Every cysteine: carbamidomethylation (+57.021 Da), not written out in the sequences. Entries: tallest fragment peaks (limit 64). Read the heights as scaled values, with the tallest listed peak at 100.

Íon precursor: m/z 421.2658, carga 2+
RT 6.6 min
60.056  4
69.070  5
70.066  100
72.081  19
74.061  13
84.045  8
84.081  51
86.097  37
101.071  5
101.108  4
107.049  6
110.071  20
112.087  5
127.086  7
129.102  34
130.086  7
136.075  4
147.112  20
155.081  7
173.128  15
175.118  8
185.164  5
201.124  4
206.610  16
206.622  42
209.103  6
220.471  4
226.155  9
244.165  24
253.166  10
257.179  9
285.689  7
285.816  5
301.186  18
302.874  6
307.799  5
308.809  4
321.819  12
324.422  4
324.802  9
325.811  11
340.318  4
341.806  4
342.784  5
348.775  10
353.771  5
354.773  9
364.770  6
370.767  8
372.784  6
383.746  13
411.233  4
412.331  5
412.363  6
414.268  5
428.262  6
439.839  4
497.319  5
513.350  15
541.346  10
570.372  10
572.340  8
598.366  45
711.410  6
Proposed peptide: IRGTIGPK
ID confidence: secure
Elemental formula: C37H68N12O10
Calculated mass: 840.5181 Da
Share of listed intensity explained: 56%
Backbone bonds with an ion: 5 of 7
Protein: Heterogeneous nuclear ribonucleoprotein U-like protein 1 (Hnrnpul1, Q8VDM6)
Protein positions: 410-417
Organism: Mus musculus
Residues whose order the peaks leave open: I1-R2, G3-T4
Fragment matches: y1 +K at 147.112 | y2 +P at 244.165 | y3 +G at 301.186 | y4 +I at 414.268 | y6 +GT at 572.340 | b4 at 428.262 | b5 +I at 541.346 | b6 +G at 598.366 | y1-H2O at 129.102 | y1-NH3 at 130.086 | y2-H2O at 226.155 | y7-NH3 at 711.410 | b2-NH3 at 253.166 | b4-NH3 at 411.233 | a5 at 513.350 | a6 at 570.372 | Imm-P at 70.066 | Imm-T at 74.061 | Imm-K-NH3 at 84.081 | Imm-L/I at 86.097 | Imm-K at 101.108 | Imm-R-NH3 at 112.087

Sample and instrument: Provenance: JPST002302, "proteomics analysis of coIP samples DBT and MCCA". Organism of origin: Mus musculus. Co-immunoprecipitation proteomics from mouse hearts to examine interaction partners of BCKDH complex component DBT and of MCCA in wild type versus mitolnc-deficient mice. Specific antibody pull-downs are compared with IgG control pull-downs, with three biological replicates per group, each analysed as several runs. Conditions of this sample: treatment: IgG control pull-down. Digested with trypsin. Fragmentation was carried out by HCD, with Q Exactive as the instrument.